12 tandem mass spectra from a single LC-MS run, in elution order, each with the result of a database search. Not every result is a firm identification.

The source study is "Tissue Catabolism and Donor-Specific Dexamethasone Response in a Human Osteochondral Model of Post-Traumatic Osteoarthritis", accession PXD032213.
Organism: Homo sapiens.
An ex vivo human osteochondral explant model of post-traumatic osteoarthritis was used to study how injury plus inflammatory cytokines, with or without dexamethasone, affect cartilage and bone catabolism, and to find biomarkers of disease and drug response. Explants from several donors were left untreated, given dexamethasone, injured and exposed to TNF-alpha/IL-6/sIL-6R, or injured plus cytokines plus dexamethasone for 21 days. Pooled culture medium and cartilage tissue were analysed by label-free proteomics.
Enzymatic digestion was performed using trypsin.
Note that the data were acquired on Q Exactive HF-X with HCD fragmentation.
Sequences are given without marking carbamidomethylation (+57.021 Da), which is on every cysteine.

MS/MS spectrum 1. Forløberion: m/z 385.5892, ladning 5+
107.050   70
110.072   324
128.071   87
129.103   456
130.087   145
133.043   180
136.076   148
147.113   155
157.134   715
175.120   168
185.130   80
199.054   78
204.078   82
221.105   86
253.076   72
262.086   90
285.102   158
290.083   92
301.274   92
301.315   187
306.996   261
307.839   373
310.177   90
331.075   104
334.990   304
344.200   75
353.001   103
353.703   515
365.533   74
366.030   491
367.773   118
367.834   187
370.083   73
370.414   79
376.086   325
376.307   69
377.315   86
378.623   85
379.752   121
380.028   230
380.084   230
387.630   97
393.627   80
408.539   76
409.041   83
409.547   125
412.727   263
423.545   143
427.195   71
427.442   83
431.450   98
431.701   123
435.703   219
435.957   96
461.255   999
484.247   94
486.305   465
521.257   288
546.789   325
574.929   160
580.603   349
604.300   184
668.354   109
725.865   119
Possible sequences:
- AICEN[Deamidated]KN[Deamidated]GNPHRENLR: probable, 95%
Labelled peaks:
- 175.120: y1
- 344.200: y5²⁺
- 412.727: y6²⁺
- 461.255: y7²⁺
- 307.839: y7³⁺
- 546.789: y9²⁺
- 604.300: y10²⁺
- 668.354: y11²⁺
- 725.865: y12²⁺
- 484.247: y12³⁺
- 580.603: y14³⁺
- 185.130: b2
- 157.134: a2
- 110.072: imm. H
- 133.043: imm. C(cam)

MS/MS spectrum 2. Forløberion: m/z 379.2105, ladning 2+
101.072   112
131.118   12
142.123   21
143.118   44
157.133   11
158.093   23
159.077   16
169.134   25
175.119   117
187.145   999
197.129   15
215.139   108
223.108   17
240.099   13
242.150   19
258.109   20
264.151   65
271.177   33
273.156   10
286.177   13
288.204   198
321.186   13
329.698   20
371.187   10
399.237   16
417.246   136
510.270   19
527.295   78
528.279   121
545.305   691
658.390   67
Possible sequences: none found

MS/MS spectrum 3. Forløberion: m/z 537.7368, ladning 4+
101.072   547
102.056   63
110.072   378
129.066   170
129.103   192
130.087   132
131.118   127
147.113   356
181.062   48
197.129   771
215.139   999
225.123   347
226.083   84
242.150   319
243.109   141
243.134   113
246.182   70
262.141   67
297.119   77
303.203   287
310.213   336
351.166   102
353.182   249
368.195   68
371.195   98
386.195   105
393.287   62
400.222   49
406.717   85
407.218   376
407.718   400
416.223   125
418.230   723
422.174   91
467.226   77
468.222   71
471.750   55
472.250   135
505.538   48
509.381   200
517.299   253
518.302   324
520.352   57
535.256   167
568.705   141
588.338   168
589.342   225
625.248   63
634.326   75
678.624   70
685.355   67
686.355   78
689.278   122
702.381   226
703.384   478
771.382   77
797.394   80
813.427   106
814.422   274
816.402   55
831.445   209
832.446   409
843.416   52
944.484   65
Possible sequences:
- PQNCHCHSDLQHVICDK: probable, 90%
Labelled peaks:
- 147.113: y1
- 262.141: y2
- 422.174: y3
- 535.256: y4
- 634.326: y5
- 771.382: y6
- 386.195: y6²⁺
- 568.705: b9²⁺
- 625.248: b10²⁺
- 689.278: b11²⁺
- 505.538: b12³⁺
- 129.103: y1-H2O
- 130.087: y1-NH3
- 101.072: imm. Q
- 110.072: imm. H

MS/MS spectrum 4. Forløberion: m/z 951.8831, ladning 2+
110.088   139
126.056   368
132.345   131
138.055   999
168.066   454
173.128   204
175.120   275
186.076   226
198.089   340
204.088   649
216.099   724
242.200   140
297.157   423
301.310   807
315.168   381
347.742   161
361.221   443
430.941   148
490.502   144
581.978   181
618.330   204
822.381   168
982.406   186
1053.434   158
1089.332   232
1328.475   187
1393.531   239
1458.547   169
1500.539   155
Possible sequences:
- NTVMECDACGM[Oxidation]QQ[Deamidated]SVR: favoured, 65%
- NTVMECDACGM[Oxidation]Q[Deamidated]QSVR: outside chance, 30%
Localization is not certain.
Labelled peaks (top candidate):
- 175.120: y1
- 361.221: y3
- 822.381: y7
- 982.406: y8
- 216.099: b2
- 315.168: b3
- 198.089: b2-H2O
- 297.157: b3-H2O

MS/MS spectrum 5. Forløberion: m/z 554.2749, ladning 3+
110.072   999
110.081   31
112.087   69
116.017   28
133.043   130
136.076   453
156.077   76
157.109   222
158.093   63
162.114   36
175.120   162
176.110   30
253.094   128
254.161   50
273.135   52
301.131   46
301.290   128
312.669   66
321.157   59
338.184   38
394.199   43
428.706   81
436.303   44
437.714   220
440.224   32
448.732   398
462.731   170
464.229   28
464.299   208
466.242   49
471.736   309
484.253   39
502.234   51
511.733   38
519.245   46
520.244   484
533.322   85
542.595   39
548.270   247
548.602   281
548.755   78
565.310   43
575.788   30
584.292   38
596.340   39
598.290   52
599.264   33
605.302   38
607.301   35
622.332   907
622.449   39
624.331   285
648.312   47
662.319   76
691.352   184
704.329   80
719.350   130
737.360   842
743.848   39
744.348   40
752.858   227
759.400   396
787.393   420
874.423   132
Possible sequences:
- RPPLCYHN[Deamidated]GVQYR: secure, 99%
Labelled peaks:
- 175.120: y1
- 338.184: y2
- 466.242: y3
- 565.310: y4
- 622.332: y5
- 737.360: y6
- 874.423: y7
- 437.714: y7²⁺
- 519.245: y8²⁺
- 599.264: y9²⁺
- 704.329: y11²⁺
- 752.858: y12²⁺
- 254.161: b2
- 176.110: b3²⁺
- 464.299: b4
- 624.331: b5
- 312.669: b5²⁺
- 787.393: b6
- 394.199: b6²⁺
- 462.731: b7²⁺
- 520.244: b8²⁺
- 548.755: b9²⁺
- 598.290: b10²⁺
- 662.319: b11²⁺
- 743.848: b12²⁺
- 157.109: y1-H2O
- 158.093: y1-NH3
- 321.157: y2-NH3
- 605.302: y5-NH3
- 744.348: y12-NH3²⁺
- 607.301: b5-NH3
- 511.733: b8-NH3²⁺
- 436.303: a4
- 596.340: a5
- 759.400: a6
- 548.270: precursor-H2O³⁺
- 548.602: precursor-NH3³⁺
- 253.094: int. HN[Deamidated]
- 273.135: int. YH-CO
- 301.131: int. YH
- 110.072: imm. H
- 112.087: imm. R-NH3
- 133.043: imm. C(cam)
- 136.076: imm. Y

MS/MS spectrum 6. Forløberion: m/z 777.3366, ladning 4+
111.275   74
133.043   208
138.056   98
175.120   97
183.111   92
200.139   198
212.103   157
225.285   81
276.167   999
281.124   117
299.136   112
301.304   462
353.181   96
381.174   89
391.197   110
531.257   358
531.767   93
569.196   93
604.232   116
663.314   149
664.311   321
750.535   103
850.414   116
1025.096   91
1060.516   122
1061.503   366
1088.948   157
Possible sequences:
- QVCTDINECETGQHNCVPNSVCIN[Deamidated]TR: probable, 90%
Labelled peaks:
- 175.120: y1
- 276.167: y2
- 391.197: y3
- 664.311: y5
- 850.414: y7
- 1061.503: y9
- 531.257: y9²⁺
- 604.232: b5
- 200.139: a2
- 212.103: int. PN
- 281.124: int. PNS-H2O
- 299.136: int. PNS
- 133.043: imm. C(cam)

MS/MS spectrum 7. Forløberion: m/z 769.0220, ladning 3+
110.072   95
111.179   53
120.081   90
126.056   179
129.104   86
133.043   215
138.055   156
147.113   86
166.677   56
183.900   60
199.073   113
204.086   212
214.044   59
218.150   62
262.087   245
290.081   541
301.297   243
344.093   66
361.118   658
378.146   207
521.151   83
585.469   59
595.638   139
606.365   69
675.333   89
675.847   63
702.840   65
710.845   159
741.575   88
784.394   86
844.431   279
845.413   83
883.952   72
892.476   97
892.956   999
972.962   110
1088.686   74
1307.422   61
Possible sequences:
- CEACPPGYSGPTHQ[Deamidated]GVGLAFAK: favoured, 75%
- something unlisted: outside chance, 25%
Labelled peaks:
- 147.113: y1
- 218.150: y2
- 606.365: y6
- 844.431: y17²⁺
- 892.956: y18²⁺
- 972.962: y19²⁺
- 290.081: b2
- 361.118: b3
- 521.151: b4
- 129.104: y1-H2O
- 883.952: y18-H2O²⁺
- 133.043: a1
- 262.087: a2
- 110.072: imm. H
- 120.081: imm. F

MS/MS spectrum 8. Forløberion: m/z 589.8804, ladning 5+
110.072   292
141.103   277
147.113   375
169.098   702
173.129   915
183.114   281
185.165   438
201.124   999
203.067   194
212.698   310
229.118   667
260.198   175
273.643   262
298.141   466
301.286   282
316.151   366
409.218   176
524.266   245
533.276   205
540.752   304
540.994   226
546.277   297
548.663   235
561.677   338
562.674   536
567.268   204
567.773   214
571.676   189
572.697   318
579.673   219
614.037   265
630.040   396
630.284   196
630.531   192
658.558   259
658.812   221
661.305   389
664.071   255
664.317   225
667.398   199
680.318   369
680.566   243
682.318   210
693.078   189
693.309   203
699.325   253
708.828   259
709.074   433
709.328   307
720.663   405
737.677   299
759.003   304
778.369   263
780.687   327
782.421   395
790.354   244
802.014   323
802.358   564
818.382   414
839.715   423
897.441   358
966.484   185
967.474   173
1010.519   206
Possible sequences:
- IDSLLENDRQQTHM[Oxidation]LDVMQ[Deamidated]DHFSR: outside chance, 30%
- IDSLLENDRQQTHMLDVM[Oxidation]Q[Deamidated]DHFSR: outside chance, 30%
- IDSLLEN[Deamidated]DRQQTHM[Oxidation]LDVMQDHFSR: outside chance, 15%
- something unlisted: outside chance, 25%
Localization is not certain.
Labelled peaks (top candidate):
- 409.218: y3
- 546.277: y4
- 273.643: y4²⁺
- 661.305: y5
- 790.354: y6
- 759.003: y18³⁺
- 802.014: y19³⁺
- 839.715: y20³⁺
- 229.118: b2
- 316.151: b3
- 298.141: b3-H2O
- 201.124: a2
- 110.072: imm. H

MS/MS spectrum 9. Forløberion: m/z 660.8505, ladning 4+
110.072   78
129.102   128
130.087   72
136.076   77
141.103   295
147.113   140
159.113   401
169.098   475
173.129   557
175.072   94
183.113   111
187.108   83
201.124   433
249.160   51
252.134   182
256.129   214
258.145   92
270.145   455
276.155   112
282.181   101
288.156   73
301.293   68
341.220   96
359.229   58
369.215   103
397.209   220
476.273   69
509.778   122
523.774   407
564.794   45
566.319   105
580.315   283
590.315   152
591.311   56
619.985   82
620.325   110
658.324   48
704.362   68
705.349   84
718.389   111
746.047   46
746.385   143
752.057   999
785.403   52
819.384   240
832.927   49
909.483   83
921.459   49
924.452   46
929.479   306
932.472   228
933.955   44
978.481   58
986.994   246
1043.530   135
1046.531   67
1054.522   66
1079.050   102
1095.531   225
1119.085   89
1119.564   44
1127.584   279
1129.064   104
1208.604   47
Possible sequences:
- ISSVPAIN[Deamidated]NRLEHLYLN[Deamidated]NNSIEK: uncertain, 45%
- ISSVPAIN[Deamidated]NRLEHLYLNN[Deamidated]NSIEK: uncertain, 40%
Localization is not certain.
Labelled peaks (top candidate):
- 147.113: y1
- 276.155: y2
- 476.273: y4
- 590.315: y5
- 704.362: y6
- 819.384: y7
- 932.472: y8
- 1095.531: y9
- 1208.604: y10
- 929.479: y15²⁺
- 619.985: y15³⁺
- 986.994: y16²⁺
- 658.324: y16³⁺
- 1043.530: y17²⁺
- 1079.050: y18²⁺
- 1127.584: y19²⁺
- 752.057: y19³⁺
- 201.124: b2
- 288.156: b3
- 129.102: y1-H2O
- 130.087: y1-NH3
- 258.145: y2-H2O
- 785.403: y13-H2O²⁺
- 978.481: y16-NH3²⁺
- 183.113: b2-H2O
- 270.145: b3-H2O
- 369.215: b4-H2O
- 173.129: a2
- 141.103: int. PA-CO
- 159.113: int. SV-CO
- 169.098: int. PA
- 175.072: int. SS
- 187.108: int. SV
- 282.181: int. PAI
- 397.209: int. PAIN[Deamidated]
- 110.072: imm. H
- 136.076: imm. Y
- 620.325: y15³⁺ 13C

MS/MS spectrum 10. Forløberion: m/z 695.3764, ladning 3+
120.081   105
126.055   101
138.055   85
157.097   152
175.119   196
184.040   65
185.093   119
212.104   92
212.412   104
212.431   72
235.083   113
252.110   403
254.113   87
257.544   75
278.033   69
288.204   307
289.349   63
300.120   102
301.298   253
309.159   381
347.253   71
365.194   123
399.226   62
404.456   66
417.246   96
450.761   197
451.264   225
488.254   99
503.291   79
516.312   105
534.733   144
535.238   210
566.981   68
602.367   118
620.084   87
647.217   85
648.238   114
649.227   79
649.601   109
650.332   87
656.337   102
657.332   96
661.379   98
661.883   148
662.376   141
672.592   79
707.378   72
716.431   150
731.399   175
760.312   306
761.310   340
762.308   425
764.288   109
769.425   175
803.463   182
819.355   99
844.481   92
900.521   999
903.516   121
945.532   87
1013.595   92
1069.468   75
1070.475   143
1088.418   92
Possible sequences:
- LPNYPAIPSDATLEVQSLR: probable, 90%
Labelled peaks:
- 175.119: y1
- 288.204: y2
- 503.291: y4
- 602.367: y5
- 731.399: y6
- 844.481: y7
- 945.532: y8
- 488.254: b4
- 656.337: b6
- 769.425: b7

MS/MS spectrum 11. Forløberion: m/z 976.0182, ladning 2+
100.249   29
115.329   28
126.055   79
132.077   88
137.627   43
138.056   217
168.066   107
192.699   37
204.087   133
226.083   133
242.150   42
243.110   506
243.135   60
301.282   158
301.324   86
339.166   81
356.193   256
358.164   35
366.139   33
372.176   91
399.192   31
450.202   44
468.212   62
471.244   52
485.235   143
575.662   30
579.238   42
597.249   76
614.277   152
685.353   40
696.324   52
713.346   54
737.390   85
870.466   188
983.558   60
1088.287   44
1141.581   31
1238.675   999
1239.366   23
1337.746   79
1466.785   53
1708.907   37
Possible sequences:
- AGNLEEPSDQEPRLLLAV: uncertain, 60%
- something unlisted: uncertain, 40%
Labelled peaks:
- 1337.746: y12
- 1466.785: y13
- 1708.907: y15
- 243.110: b3
- 356.193: b4
- 485.235: b5
- 614.277: b6
- 226.083: b3-NH3
- 339.166: b4-NH3
- 468.212: b5-NH3
- 597.249: b6-NH3
- 372.176: int. LEE

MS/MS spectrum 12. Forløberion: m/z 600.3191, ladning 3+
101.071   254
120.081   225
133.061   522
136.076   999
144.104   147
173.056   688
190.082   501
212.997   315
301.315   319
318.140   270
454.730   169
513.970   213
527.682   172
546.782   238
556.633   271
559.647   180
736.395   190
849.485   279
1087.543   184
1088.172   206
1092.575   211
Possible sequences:
- IPPVNTNLENLYLQGN: probable, 90%
Labelled peaks:
- 133.061: y1
- 190.082: y2
- 318.140: y3
- 736.395: b7
- 849.485: b8
- 1092.575: b10
- 173.056: y2-NH3
- 101.071: imm. Q
- 136.076: imm. Y